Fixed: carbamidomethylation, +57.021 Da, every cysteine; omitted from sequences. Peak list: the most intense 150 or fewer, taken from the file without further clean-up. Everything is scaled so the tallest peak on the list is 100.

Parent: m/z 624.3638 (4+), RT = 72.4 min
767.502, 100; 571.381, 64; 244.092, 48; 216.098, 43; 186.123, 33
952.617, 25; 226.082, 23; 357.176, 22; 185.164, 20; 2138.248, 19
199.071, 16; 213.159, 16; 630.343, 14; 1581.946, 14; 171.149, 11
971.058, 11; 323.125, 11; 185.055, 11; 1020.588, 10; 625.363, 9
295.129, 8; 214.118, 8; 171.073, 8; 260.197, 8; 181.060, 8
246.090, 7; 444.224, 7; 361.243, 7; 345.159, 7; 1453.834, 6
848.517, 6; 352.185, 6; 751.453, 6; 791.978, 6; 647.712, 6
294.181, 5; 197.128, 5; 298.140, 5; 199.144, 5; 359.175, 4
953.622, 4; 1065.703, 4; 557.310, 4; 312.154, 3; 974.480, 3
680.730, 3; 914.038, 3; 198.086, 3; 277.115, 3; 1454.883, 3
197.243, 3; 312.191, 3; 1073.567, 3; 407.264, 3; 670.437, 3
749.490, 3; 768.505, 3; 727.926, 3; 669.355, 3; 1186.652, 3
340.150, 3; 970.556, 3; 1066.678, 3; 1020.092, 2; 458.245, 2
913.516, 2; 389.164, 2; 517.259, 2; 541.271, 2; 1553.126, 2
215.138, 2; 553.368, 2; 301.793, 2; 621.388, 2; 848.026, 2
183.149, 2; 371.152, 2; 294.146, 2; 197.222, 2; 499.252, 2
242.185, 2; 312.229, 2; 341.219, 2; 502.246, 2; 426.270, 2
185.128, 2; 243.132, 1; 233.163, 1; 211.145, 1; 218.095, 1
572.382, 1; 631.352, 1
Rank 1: NEIVVNMIKDTTALGKPVPLTLK (0.99)
Mods: none
Formula: C112H196N28O33S
Monoisotopic mass: 2493.4240 Da
Cleavages seen: 14 of 22
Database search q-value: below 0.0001
Protein match: Fatty acid synthase subunit beta (SMACR_00840, A0A8S8ZKQ6)
Protein positions: 1240-1262
Organism: Sordaria macrospora
Neutral mass: 2493.426 Da
Labelled peaks:
171.149 → int. VV-CO
183.149 → int. PL-CO
185.128 → int. AL
185.164 → int. IV-CO
186.123 → int. GK
197.128 → int. PV
199.144 → int. VV
211.145 → int. PL
213.159 → int. IV
214.118 → int. VN
215.138 → int. LT
216.098 → a2
218.095 → int. NM-CO
226.082 → b2-H2O
242.185 → y2-H2O
243.132 → int. EI
244.092 → b2
246.090 → int. NM
260.197 → y2
294.181 → int. PVP
312.191 → int. PLT
312.229 → int. IVV
340.150 → b3-NH3
345.159 → int. VNM
357.176 → b3
359.175 → int. NMI
361.243 → y3
389.164 → int. DTTA
407.264 → int. PVPL
426.270 → int. IVVN
444.224 → int. VVNM
458.245 → int. VNMI
553.368 → y5-H2O
571.381 → y5
572.382 → y5 isotope
669.355 → b6
670.437 → y6
749.490 → y7-H2O
767.502 → y7
768.505 → y7 isotope
848.026 → y16++
952.617 → y9
953.622 → y9 isotope
970.556 → y18++
1020.092 → y19++
1065.703 → y10
1581.946 → y15
2138.248 → y20

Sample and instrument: The sample was sourced from Sordaria macrospora. Sample conditions: strain: R19027 (wild type); genotype: wild type; genome: PRJNA391581; material: mycelium; time: 7 days; medium: BMM liquid medium; method: trypsin digestion, pH 8. Enzyme: trypsin.